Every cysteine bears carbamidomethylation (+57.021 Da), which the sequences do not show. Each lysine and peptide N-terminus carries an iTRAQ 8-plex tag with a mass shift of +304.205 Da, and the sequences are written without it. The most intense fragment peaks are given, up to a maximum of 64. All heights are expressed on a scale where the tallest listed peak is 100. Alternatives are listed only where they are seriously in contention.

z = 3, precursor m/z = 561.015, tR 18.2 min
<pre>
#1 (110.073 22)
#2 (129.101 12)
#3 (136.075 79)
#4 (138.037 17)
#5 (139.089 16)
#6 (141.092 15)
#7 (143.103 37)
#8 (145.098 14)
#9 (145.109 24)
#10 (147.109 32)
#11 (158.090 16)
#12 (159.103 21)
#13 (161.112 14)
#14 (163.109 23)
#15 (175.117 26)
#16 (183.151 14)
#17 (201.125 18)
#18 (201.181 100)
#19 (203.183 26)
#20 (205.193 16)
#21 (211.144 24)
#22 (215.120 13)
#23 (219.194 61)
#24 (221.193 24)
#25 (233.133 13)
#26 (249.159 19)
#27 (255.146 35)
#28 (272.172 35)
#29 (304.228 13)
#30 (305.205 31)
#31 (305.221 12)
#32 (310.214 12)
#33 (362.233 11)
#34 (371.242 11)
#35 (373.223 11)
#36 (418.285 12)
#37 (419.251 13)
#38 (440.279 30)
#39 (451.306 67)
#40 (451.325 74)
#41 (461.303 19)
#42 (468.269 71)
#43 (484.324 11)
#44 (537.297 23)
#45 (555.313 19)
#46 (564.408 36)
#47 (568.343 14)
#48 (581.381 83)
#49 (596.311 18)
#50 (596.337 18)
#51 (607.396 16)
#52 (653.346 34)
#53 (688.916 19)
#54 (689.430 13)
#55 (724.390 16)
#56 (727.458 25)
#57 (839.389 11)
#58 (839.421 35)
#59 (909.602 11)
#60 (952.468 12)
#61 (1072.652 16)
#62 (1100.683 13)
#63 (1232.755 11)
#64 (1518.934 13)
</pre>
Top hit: YSLKPLVPR
P(correct): 99%
Modified residues: only the fixed ones; Chemical formula: C65[13C]14H133N19[15N]2O18; Backbone bonds with an ion: 7 of 8; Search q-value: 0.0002; Neutral mass: 1680.023 Da; Residues whose order the peaks leave open: L3-K4
Annotated peaks: {"imm(Y)": 136.075, "y1-NH3": 158.090, "y1": 175.117, "y2-NH3": 255.146, "y2": 272.172, "int PLV": 310.214, "y3": 371.242, "a1": 440.279, "b1": 468.269, "y4": 484.324, "b2-H2O": 537.297, "b2": 555.313, "y5": 581.381, "y8^2": 607.396, "b4": 1100.683}

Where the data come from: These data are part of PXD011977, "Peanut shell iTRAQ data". The sample under study is from Arachis hypogaea. Protease: trypsin. The data come from TripleTOF 5600.